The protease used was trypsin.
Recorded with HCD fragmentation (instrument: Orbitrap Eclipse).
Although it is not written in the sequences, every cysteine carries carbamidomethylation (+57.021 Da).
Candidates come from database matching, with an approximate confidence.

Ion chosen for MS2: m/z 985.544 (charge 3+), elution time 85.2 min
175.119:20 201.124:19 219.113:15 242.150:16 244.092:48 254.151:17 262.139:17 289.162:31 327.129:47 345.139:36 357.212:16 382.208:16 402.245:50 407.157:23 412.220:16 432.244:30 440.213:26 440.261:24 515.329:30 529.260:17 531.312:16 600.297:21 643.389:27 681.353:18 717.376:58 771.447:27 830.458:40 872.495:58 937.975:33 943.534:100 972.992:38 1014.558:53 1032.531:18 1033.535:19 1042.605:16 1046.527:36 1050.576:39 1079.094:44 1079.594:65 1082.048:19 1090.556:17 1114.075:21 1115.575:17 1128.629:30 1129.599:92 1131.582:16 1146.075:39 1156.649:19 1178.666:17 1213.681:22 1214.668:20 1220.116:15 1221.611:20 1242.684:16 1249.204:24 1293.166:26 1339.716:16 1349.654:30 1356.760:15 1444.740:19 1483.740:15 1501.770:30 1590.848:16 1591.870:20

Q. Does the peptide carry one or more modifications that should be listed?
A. None to report.

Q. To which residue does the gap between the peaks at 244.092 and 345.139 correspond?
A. The peaks are 101.047 apart, matching threonine (T) with residue mass 101.048.

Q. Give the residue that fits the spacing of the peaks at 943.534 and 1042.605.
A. The match is valine (V): gap 99.071, residue mass 99.068.

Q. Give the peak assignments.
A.
| m/z | ion |
|---|---|
| 242.15 | int. AAV |
| 244.09 | b2 |
| 254.15 | int. VGP |
| 262.14 | y2 |
| 327.13 | b3-H2O |
| 345.14 | b3 |
| 357.21 | y3-H2O |
| 382.21 | int. PVGAG |
| 432.24 | y4 |
| 440.21 | b4-H2O |
| 529.26 | b5 |
| 531.31 | y5 |
| 600.30 | b6 |
| 681.35 | b7-H2O |
| 717.38 | y7 |
| 830.46 | y8 |
| 943.53 | y9 |
| 1042.61 | y10 |
| 1050.58 | y21++ |
| 1079.09 | y22++ |
| 1079.59 | y22++ isotope |
| 1128.63 | y23++ |
| 1156.65 | y11 |
| 1213.68 | y25++ |
| 1249.20 | y26++ |

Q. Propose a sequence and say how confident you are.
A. DQTLAAVVGPVGAGKSSFLNVLLGEVGIDK [0.99]

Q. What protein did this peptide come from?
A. LD17001p (rdog, Q961D3), residues 477 to 506.